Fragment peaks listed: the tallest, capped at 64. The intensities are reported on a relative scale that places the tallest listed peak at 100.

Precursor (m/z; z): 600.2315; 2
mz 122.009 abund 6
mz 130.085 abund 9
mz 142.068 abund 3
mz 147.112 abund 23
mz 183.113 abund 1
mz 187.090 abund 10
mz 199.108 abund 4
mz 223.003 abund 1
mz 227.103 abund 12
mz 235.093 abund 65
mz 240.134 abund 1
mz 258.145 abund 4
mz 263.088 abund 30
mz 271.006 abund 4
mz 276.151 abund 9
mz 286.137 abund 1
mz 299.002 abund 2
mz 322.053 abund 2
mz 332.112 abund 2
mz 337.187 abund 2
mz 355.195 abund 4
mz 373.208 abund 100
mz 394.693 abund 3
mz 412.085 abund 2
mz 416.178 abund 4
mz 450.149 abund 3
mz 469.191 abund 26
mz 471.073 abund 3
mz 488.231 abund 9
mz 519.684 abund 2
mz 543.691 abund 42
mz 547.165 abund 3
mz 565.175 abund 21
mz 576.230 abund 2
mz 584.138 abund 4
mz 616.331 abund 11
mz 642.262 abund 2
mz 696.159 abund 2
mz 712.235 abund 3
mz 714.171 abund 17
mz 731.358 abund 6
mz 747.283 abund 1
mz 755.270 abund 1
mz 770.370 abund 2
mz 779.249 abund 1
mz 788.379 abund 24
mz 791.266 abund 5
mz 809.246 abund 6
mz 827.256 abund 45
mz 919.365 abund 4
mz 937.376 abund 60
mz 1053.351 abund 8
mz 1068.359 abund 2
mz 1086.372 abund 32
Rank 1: LC(+45.99)C(+45.99)GDKDPEK
P(correct): 0.99
Calculated mass: 1198.4491 Da
Precursor mass error: -0.5 ppm
Bonds covered: 8 of 9
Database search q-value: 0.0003
Peaks accounted for: 130.085 y1-NH3+; 147.112 y1+; 199.108 internal PE-CO; 227.103 internal PE; 235.093 a2+; 258.145 y2-H2O+; 263.088 b2+; 271.006 internal C(+45.99)C(+45.99)-CO; 299.002 internal C(+45.99)C(+45.99); 322.053 internal C(+45.99)GD; 355.195 y3-H2O+; 373.208 y3+; 394.693 y7++; 412.085 b3+; 416.178 internal GDKD; 450.149 internal C(+45.99)GDK; 469.191 y8++; 488.231 y4+; 543.691 y9++; 584.138 b5+; 616.331 y5+; 712.235 b6+; 731.358 y6+; 770.370 y7-H2O+; 788.379 y7+; 809.246 b7-H2O+; 827.256 b7+; 919.365 y8-H2O+; 937.376 y8+; 1053.351 b9+; 1068.359 y9-H2O+; 1086.372 y9+

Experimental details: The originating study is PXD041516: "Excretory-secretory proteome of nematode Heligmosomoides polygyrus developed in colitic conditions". Taxon: Heligmosomoides polygyrus bakeri. Enzymatic digestion was performed using trypsin. The spectra were recorded on LTQ Orbitrap Elite.